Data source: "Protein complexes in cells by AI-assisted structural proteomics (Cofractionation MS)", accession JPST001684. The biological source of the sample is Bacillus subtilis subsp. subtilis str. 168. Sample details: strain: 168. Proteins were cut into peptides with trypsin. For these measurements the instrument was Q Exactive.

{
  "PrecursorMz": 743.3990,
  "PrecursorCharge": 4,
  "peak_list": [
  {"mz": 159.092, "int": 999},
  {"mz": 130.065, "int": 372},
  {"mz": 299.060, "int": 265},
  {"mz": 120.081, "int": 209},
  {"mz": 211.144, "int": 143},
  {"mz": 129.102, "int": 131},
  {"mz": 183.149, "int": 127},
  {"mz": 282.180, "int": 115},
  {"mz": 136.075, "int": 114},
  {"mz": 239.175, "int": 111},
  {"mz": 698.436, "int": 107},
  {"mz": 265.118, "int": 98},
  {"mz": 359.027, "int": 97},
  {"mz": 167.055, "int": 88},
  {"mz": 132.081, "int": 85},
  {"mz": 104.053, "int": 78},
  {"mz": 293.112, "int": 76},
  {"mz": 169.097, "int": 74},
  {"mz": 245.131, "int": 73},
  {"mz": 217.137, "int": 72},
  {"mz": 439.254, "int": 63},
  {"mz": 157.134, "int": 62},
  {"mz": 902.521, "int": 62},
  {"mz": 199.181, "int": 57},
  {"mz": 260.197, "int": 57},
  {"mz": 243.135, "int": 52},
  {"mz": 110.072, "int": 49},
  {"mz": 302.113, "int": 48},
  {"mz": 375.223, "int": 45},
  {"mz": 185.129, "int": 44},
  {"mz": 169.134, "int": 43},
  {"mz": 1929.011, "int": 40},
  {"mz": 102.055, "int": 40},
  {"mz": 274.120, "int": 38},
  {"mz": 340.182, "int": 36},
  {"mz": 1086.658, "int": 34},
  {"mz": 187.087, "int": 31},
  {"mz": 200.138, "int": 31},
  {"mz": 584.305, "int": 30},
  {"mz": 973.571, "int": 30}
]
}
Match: EYIPAVQAGLEEALEN(deam)GVLAGFPLIDIK
Confidence in the match: 0.80
Alternatives: EYIPAVQAGLEEALENGVLAGFPLIDIK picked at isotope +1 (prob. 0.05)
Deamidation and a 13C precursor both add about 1 Da.
Species: Bacillus subtilis | Neutral mass: 2969.567 Da
Identified fragments (first sequence):
* 260.197 = y2 +IK
* 375.223 = y3 +D
* 698.436 = y6 +PLI
* 902.521 = y8 +GF
* 973.571 = y9 +A
* 1086.658 = y10 +L
* 1929.011 = y18
* 293.112 = b2 +EY
* 129.102 = y1-H2O
* 102.055 = a1
* 265.118 = a2
* 282.180 = internal-IPA
* 439.254 = internal-PLID
* 120.081 = F immonium
* 136.075 = Y immonium